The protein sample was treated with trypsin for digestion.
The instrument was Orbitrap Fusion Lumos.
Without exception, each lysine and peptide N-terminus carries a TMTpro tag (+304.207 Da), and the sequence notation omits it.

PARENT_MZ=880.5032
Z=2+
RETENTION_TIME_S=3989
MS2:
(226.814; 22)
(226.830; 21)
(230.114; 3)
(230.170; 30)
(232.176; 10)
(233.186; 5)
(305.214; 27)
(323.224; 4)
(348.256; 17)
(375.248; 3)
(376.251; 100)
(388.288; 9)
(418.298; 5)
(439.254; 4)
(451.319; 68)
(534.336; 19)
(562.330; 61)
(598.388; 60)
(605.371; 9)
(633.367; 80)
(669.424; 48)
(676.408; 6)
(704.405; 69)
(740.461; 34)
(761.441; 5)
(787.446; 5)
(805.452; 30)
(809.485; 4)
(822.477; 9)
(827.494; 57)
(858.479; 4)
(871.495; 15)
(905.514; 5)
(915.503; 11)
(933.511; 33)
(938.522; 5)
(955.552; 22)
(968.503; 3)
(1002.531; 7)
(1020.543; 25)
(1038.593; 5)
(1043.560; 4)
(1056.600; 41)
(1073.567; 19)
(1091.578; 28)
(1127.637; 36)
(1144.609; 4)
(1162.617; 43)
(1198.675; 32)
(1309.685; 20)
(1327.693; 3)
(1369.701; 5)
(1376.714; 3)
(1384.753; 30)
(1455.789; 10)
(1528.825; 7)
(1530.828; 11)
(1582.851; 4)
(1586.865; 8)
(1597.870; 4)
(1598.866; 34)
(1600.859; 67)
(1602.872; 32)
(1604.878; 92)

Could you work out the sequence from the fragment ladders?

The precursor m/z of 880.5032 at charge 2+ translates to a neutral mass of 1758.992 Da.

y series, read from the C-terminus, beginning at water plus a proton (19.018):
y1 451.319: +432.301 = K(+304.21)
y2 598.388: +147.069 = F
y3 669.424: +71.036 = A
y4 740.461: +71.037 = A
y5 827.494: +87.033 = S
y6 955.552: +128.058 = Q
y7 1056.600: +101.048 = T
y8 1127.637: +71.037 = A
y9 1198.675: +71.038 = A
y10 1384.753: +186.078 = W
Delta mass, final y ion to intact peptide (MH+): 375.25 = A with the terminal +304.21

b fragments, read from the N-terminus, starting with one proton (1.007):
b1 376.251: +375.244 = A with the terminal +304.21
b2 562.330: +186.079 = W
b3 633.367: +71.037 = A
b4 704.405: +71.038 = A
b5 805.452: +101.047 = T
b6 933.511: +128.059 = Q
b7 1020.543: +87.032 = S
b8 1091.578: +71.035 = A
b9 1162.617: +71.039 = A
b10 1309.685: +147.068 = F
MH+ less water exceeds the last b ion by 432.30, corresponding to K(+304.21)

Answer: the peptide is AWAATQSAAFK, with calculated mass 1758.991 Da.

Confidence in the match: 0.99
Peak annotations:
451.32  y1 +K
598.39  y2 +F
669.42  y3 +A
740.46  y4 +A
827.49  y5 +S
955.55  y6 +Q
1056.60  y7 +T
1127.64  y8 +A
1198.68  y9 +A
1384.75  y10 +W
376.25  b1 +A
562.33  b2 +W
633.37  b3 +A
704.41  b4 +A
805.45  b5 +T
933.51  b6 +Q
1020.54  b7 +S
1091.58  b8 +A
1162.62  b9 +A
1309.69  b10 +F
809.49  y5-H2O
938.52  y6-NH3
1038.59  y7-H2O
787.45  b5-H2O
915.50  b6-H2O
1002.53  b7-H2O
1073.57  b8-H2O
1144.61  b9-H2O
348.26  a1
534.34  a2
605.37  a3
676.41  a4
905.51  a6
871.50  prec-H2O^2
230.11  internal TQ
305.21  tag ion